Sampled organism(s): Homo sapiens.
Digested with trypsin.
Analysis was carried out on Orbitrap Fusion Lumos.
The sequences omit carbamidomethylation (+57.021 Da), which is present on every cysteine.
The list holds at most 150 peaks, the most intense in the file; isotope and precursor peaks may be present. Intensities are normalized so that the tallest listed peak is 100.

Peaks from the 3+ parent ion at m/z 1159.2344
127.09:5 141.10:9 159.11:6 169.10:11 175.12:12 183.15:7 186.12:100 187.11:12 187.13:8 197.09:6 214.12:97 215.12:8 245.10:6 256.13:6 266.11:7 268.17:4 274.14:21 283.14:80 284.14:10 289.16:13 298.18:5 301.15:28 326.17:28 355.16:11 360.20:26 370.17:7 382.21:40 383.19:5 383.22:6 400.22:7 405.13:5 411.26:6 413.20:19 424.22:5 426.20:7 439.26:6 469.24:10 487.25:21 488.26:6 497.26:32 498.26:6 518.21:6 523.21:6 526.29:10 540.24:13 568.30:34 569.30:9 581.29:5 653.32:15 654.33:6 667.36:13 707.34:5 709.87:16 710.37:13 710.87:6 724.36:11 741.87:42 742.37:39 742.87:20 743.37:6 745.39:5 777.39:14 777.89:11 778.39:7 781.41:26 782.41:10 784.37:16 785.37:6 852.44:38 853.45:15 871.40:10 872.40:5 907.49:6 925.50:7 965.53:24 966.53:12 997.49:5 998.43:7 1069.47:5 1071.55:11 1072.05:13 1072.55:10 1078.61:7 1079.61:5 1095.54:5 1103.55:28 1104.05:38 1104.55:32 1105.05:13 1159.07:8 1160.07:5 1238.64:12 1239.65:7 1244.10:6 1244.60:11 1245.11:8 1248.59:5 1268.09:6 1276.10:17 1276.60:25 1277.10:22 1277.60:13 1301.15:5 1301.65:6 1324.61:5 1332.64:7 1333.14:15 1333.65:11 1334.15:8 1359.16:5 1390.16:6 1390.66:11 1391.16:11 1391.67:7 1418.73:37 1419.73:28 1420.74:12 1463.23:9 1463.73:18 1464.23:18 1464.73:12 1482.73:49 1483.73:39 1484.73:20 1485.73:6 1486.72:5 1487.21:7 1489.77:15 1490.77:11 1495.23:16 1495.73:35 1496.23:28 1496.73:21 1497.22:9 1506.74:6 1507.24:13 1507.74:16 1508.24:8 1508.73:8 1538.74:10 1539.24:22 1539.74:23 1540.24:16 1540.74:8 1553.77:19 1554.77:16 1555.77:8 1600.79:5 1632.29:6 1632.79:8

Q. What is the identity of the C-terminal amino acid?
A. Arginine, symbol R.

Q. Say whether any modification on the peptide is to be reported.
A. Yes - oxidation on M22.

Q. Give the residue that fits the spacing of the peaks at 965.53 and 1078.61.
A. gap=113.08; residue=leucine or isoleucine (L/I); residue mass=113.08

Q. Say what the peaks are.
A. a2+ = 186.12; b2+ = 214.12; b3-H2O+ = 283.14; y13+ = 1482.73; y13++ = 741.87; b4-H2O+ = 382.21; y13++ 13C = 742.37; y13+ 13C = 1483.73; y8+ = 852.44; y21++ 13C = 1104.05; y13-CH4SO+ = 1418.73; b15+ = 1495.73; y5+ = 568.30; y21++ 13C2 = 1104.55; y4+ = 497.26; b3+ = 301.15; y21++ = 1103.55; internal PID = 326.17; y13-CH4SO+ 13C = 1419.73; y3+ = 360.20; y7+ = 781.41; y24++ 13C = 1276.60; y9+ = 965.53; y29++ 13C2 = 1539.74; y29++ 13C = 1539.24; y24++ 13C2 = 1277.10; b5+ = 487.25; internal SVS = 274.14; b15+ 13C = 1496.73; y13+ 13C2 = 1484.73; y13++ 13C2 = 742.87; internal SPID = 413.20; y14+ = 1553.77; y28-CH4SO++ 13C = 1463.73; y28-CH4SO++ 13C2 = 1464.23; y24++ = 1276.10; y14+ 13C = 1554.77; y13-CH4SO++ = 709.87; y28++ = 1495.23; y29-CH4SO++ 13C2 = 1507.74; y29++ 13C3 = 1540.24; y8+ 13C = 853.45; y14-CH4SO+ = 1489.77; y25++ 13C = 1333.14; y14++ = 777.39; y6+ = 667.36; y21-CH4SO++ 13C = 1072.05; y2+ = 289.16; y24++ 13C3 = 1277.60; internal PGAEAN = 540.24; y13-CH4SO++ 13C = 710.37; y21++ 13C3 = 1105.05; y29-CH4SO++ 13C = 1507.24; internal VS = 187.11; y13-CH4SO+ 13C2 = 1420.74; y28-CH4SO++ 13C3 = 1464.73; y11+ = 1238.64; y9+ 13C = 966.53; y1+ = 175.12; y24-CH4SO++ 13C = 1244.60; y25++ 13C2 = 1333.65; y14-CH4SO+ 13C = 1490.77; internal AP = 169.10; y26++ 13C = 1390.66; y14++ 13C = 777.89; internal PGAE = 355.16; y21-CH4SO++ = 1071.55; y26++ 13C2 = 1391.16; y29++ = 1538.74; b3-H2O+ 13C = 284.14; y7+ 13C = 782.41; y21-CH4SO++ 13C2 = 1072.55; b5-H2O+ = 469.24; y5+ 13C = 569.30; internal AP-CO = 141.10; y28-CH4SO++ = 1463.23; y24-CH4SO++ 13C2 = 1245.11; y14+ 13C2 = 1555.77; y29-CH4SO++ 13C3 = 1508.24; y25++ 13C3 = 1334.15; a2+ 13C = 187.13; b2+ 13C = 215.12; b4+ = 400.22; y25++ = 1332.64; y11+ 13C = 1239.65; y14++ 13C2 = 778.39; y10+ = 1078.61; y26++ 13C3 = 1391.67; internal PGAEA = 426.20; b9+ = 925.50; y13-CH4SO++ 13C2 = 710.87; internal PIDI = 439.26; y29-CH4SO++ = 1506.74; internal SVS-H2O = 256.13; y24-CH4SO++ = 1244.10; y4+ 13C = 498.26; b9-H2O+ = 907.49; internal PM[+15.9949] = 245.10; y26++ = 1390.16; internal VS-CO = 159.11; b2-NH3+ = 197.09; internal PM[+15.9949]CL = 518.21; b5+ 13C = 488.26; y13+ 13C3 = 1485.73; y13++ 13C3 = 743.37; internal PM[+15.9949]C = 405.13; y14-CH4SO++ = 745.39; y10+ 13C = 1079.61; internal SPI = 298.18; b4-NH3+ = 383.19

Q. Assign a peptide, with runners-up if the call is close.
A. NVSVSPIDIGCQPGAEANIAPM[+15.9949]CLLANVAHANR
Reliability: 0.99

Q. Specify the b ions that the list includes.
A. b2, b3, b4, b5, b9 and b15.

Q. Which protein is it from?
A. Keratin, type I cuticular Ha8 (KRT38, O76015), residues 22 to 54.